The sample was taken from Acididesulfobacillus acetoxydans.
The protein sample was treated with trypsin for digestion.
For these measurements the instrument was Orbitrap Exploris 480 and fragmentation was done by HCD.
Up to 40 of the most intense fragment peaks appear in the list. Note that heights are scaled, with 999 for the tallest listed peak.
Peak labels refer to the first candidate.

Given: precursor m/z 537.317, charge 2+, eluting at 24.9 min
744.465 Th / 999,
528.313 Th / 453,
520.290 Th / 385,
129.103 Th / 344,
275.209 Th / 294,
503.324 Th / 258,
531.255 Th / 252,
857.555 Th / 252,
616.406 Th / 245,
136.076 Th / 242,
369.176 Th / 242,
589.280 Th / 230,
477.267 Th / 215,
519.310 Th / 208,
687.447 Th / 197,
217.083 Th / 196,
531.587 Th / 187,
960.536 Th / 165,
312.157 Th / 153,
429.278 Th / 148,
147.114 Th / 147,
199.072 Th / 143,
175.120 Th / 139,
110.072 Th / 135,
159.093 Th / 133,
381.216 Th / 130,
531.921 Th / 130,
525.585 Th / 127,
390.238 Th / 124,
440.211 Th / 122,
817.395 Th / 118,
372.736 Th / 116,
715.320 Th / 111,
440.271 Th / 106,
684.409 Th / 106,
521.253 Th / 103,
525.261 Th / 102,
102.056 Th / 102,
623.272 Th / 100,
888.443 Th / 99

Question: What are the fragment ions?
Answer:
147.114 y(1)
275.209 y(2)
390.238 y(3)
503.324 y(4)
616.406 y(5)
687.447 y(6)
744.465 y(7)
372.736 y(7) 2+
857.555 y(8)
429.278 y(8) 2+
217.083 b(2)
129.103 y(1)-H2O
199.072 b(2)-H2O
312.157 b(3)-H2O
369.176 b(4)-H2O
102.056 a(1)
528.313 prec-H2O 2+

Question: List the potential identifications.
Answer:
  ESIGAILDKK | 99%